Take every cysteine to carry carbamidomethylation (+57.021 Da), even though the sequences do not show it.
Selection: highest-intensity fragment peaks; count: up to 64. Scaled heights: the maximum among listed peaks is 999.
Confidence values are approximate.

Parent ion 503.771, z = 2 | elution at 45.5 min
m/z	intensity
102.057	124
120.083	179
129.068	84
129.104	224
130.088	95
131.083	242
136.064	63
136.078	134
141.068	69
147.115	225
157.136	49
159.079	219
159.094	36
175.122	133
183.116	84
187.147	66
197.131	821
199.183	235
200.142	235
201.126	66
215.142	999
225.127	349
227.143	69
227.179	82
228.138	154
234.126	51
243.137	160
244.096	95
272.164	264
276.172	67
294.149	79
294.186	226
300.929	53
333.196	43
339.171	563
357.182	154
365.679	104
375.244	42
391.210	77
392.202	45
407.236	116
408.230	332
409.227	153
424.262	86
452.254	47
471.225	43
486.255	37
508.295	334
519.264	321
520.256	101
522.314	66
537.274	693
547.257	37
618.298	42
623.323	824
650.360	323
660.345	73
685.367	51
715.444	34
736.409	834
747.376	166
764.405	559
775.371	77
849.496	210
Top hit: ELNIENFK (confident)
PTMs: none
Chemical formula: C45H71N11O15
Monoisotopic mass: 1005.5131 Da
Backbone bonds with an ion: 6 of 7
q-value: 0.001
From protein: LysR family transcriptional regulator (BTBSAS_20167, A0A1D2KZ27)
Position in protein: 254-261
Species: Brochothrix thermosphacta
Measured neutral mass: 1005.527 Da
Residues whose order the peaks leave open: E1-L2
Peak labels:
a_1 102.06
imm. F 120.08
y_1-H2O 129.10
y_1-NH3 130.09
y_1 147.12
internal-LN-CO 200.14
a_2 215.14
b_2-H2O 225.13
internal-LN 228.14
b_2 243.14
internal-EN 244.10
y_2 294.19
b_3-H2O 339.17
b_3 357.18
y_3 408.23
b_4-H2O 452.25
internal-NIEN 471.23
y_4-H2O 519.26
y_4 537.27
y_5 650.36
y_6-NH3 747.38
y_6 764.41

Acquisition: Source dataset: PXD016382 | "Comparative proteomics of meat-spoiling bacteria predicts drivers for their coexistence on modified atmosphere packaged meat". Sample conditions: material: bacterial cells; medium: meat simulation medium; time: exponential growth phase. Cleavage enzyme: trypsin. Run on Q Exactive HF-X, fragmented with HCD.